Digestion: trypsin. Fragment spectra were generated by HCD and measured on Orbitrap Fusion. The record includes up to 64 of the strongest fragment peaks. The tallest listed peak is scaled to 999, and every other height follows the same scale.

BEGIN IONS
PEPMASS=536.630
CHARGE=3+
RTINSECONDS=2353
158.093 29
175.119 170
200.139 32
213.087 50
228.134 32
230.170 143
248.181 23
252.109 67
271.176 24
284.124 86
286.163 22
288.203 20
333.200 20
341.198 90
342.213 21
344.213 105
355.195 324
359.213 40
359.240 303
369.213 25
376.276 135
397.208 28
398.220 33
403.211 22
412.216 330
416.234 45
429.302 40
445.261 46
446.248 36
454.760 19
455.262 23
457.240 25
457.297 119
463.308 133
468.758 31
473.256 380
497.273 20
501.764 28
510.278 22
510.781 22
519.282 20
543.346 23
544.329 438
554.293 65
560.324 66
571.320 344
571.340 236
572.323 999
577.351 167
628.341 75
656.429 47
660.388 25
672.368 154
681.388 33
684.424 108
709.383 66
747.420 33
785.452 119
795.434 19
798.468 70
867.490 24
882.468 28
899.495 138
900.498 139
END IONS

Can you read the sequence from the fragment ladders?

For the precursor at m/z 536.630 in charge state 3+, the neutral mass is 1606.868 Da.

The y ladder begins at 19.018 (water plus a proton) and is read from the C-terminus:
y1 175.119: +156.101 = R
y2 288.203: +113.084 = L/I
y3 359.240: +71.037 = A
y5 571.320: +212.080 = possibly D + P
y6 672.368: +101.048 = T
y7 785.452: +113.084 = L/I
y8 899.495: +114.043 = N
Remainder from the last y ion to MH+: 708.38 = a stretch that the mass alone does not identify

Start at 1.007 (a proton) and follow the b series from the N-terminus:
b1 359.213: +358.206 = E with the terminal +229.16
b2 416.234: +57.021 = G
b3 473.256: +57.022 = G
b4 572.323: +99.067 = V
b5 709.383: +137.060 = H

Partial sequence: (+229.16)-EGGVHNLT[212.080 Da]ALR. L stands for leucine or isoleucine, which have the same mass.

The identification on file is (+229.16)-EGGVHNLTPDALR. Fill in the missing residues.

212.080 = PD (calculated 212.080)
Peptide mass: 1606.863 Da (calculated).

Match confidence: 0.99
Matched peaks: 175.119 is y1, 288.203 is y2, 359.240 is y3, 571.320 is y5, 286.163 is y5++, 672.368 is y6, 785.452 is y7, 899.495 is y8, 359.213 is b1, 416.234 is b2, 473.256 is b3, 572.323 is b4, 709.383 is b5, 355.195 is b5++, 412.216 is b6++, 468.758 is b7++, 519.282 is b8++, 158.093 is y1-NH3, 271.176 is y2-NH3, 342.213 is y3-NH3, 457.240 is y4-NH3, 554.293 is y5-NH3, 882.468 is y8-NH3, 398.220 is b2-H2O, 403.211 is b6-H2O++, 510.278 is b8-H2O++, 445.261 is a3, 544.329 is a4, 681.388 is a5, 200.139 is internal-NL-CO, 213.087 is internal-PD, 228.134 is internal-NL, 252.109 is internal-HN, 284.124 is internal-PDA, 397.208 is internal-PDAL, 230.170 is intact tag, 510.781 is b8-H2O++ isotope, 900.498 is y8 isotope